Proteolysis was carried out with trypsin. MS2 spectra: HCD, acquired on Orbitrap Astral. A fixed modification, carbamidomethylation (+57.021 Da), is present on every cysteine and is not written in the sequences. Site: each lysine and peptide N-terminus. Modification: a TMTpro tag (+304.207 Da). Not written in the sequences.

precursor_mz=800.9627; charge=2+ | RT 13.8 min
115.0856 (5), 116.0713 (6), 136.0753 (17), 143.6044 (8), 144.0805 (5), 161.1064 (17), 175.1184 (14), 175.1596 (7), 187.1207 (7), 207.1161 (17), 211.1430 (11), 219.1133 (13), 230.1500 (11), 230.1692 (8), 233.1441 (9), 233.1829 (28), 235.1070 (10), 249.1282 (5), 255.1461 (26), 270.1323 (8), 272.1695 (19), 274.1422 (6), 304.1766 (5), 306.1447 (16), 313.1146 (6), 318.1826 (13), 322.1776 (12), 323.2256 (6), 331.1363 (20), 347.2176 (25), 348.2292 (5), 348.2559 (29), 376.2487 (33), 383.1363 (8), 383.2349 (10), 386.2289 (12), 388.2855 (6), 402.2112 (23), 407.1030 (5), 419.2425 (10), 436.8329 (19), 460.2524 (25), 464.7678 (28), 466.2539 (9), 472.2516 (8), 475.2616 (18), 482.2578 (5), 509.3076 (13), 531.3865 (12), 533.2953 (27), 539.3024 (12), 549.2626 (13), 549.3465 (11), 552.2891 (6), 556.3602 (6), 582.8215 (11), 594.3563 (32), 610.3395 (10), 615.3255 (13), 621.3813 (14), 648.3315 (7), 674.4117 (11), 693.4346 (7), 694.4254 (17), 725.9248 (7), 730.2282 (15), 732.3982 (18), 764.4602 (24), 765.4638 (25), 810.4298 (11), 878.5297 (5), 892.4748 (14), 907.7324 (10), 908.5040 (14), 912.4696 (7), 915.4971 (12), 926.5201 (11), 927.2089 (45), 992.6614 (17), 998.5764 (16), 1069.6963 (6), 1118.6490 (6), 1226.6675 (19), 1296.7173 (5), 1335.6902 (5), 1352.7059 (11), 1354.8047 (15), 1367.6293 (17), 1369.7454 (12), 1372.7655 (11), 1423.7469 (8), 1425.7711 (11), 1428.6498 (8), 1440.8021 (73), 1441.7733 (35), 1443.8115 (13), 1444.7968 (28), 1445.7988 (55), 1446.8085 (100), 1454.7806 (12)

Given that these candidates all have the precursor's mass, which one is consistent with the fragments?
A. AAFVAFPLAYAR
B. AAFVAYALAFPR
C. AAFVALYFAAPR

B, peptide AAFVAYALAFPR. Matched fragment ions of the b and y series: 7 for A, 10 for B and 8 for C.

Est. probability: 99%
Fragment matches: y1 = 175.1184; y2 = 272.1695; y3 = 419.2425; y6 = 674.4117; y8 = 908.5040; b1 = 376.2487; b3 = 594.3563; b4 = 693.4346; b5 = 764.4602; b7 = 998.5764; y2-NH3 = 255.1461; y3-NH3 = 402.2112; a1 = 348.2559; imm(Y) = 136.0753